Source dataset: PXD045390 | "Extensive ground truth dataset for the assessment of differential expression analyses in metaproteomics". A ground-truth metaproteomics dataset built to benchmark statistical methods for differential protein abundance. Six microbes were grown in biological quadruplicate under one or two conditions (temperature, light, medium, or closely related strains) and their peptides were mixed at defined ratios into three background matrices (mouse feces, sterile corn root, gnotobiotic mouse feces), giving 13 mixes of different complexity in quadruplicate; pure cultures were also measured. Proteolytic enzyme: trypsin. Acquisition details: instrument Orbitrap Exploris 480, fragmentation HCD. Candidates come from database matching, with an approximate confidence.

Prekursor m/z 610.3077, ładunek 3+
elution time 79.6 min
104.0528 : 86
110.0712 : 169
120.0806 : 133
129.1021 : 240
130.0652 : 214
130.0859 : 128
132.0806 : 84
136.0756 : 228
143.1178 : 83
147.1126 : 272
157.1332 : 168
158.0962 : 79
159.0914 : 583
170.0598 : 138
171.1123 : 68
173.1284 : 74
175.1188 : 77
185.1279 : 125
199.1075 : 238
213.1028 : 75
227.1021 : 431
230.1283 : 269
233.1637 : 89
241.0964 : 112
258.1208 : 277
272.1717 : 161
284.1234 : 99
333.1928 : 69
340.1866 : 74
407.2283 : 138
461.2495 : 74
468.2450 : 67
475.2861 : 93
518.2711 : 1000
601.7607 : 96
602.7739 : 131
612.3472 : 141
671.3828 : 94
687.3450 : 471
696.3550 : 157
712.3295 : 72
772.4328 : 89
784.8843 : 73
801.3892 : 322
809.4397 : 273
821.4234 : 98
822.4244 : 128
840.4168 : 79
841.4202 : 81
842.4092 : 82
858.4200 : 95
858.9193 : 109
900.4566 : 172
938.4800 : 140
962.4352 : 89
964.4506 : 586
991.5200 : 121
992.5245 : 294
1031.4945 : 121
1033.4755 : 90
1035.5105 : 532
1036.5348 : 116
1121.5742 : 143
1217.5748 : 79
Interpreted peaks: 147.1126 -> y1 +K, 475.2861 -> y4 +SLQ, 612.3472 -> y5 +H, 784.8843 -> y13^2, 858.4200 -> y14^2 +F, 900.4566 -> b8, 1031.4945 -> b9 +M, 1217.5748 -> b10 +W, 129.1021 -> y1-18, 130.0859 -> y1-17, 712.3295 -> b12-18^2, 233.1637 -> a2, 104.0528 -> imm(M), 110.0712 -> imm(H), 120.0806 -> imm(F), 159.0914 -> imm(W), 858.9193 -> y14^2 iso1
Top candidate: LFERPAADMWHSLQK (almost certain)
Chemical formula: C83H125N23O22S
Monoisotopic mass: 1827.9090 Da
Precursor error: -4.2 ppm
Backbone bonds with an ion: 7 of 14
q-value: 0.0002
Measured neutral mass: 1827.901 Da
Probably mixed in: WAYNPEGAWK (2+, m/z 611.29): 258.1208 -> b2, 333.1928 -> y2, 461.2495 -> y4, 687.3450 -> y6, 801.3892 -> y7, 964.4506 -> y8